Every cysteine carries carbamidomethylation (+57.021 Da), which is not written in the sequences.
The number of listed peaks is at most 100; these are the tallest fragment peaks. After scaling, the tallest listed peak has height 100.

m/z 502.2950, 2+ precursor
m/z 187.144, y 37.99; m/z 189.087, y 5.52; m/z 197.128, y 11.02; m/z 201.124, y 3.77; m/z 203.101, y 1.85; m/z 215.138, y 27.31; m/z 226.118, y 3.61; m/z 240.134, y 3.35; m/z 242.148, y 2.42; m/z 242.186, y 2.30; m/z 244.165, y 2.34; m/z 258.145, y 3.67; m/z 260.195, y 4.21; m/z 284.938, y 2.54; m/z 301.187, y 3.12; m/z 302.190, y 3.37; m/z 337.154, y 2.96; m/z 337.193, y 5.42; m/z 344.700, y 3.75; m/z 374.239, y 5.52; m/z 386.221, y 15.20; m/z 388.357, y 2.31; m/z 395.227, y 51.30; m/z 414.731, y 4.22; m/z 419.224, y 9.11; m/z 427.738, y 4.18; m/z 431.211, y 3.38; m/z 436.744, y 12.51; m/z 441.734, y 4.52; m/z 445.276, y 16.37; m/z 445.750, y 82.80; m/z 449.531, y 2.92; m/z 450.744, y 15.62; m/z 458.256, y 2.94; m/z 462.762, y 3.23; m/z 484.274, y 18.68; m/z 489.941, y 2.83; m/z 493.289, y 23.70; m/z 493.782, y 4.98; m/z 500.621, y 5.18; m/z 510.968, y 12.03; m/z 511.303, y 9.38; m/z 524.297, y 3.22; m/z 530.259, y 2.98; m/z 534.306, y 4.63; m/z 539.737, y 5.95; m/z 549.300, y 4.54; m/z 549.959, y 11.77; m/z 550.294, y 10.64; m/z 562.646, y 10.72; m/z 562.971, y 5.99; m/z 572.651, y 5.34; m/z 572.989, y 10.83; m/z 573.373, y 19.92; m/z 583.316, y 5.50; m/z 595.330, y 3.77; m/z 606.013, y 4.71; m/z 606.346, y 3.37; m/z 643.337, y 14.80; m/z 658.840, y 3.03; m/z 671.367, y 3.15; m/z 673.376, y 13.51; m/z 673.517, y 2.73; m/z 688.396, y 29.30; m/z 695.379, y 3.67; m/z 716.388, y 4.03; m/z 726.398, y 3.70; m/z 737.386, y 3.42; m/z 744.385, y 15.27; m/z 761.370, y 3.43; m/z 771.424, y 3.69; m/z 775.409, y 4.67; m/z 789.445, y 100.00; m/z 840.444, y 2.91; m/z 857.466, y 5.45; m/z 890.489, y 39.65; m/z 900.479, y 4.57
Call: LTTDKANIK, 99%
Formula: C43H78N12O15; Monoisotopic mass: 1002.5710 Da; Error: +4.5 ppm; Matched intensity: 64%; Taxon: Homo sapiens; Stretches of unproven order: none
Peaks accounted for:
187.14: a2
197.13: b2-18
203.10: internal TT
215.14: b2
242.19: y2-18
260.20: y2
344.70: y6^2+
374.24: y3
386.22: y7-18^2+
395.23: y7^2+
431.21: b4
436.74: y8-18^2+
445.28: y4
445.75: y8^2+
493.29: parent-18^2+
493.78: parent-17^2+
573.37: y5
671.37: y6-17
688.40: y6
716.39: a7
744.39: b7
771.42: y7-18
789.45: y7
840.44: b8-17
857.47: b8
890.49: y8

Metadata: Sample: Homo sapiens. The sample: material: exosomes (extracellular vesicles) from AML blasts; clinical group: acute myeloid leukemia; method: LC-MS/MS, Q Exactive. Protease for the digest: trypsin. Fragmentation technique: HCD.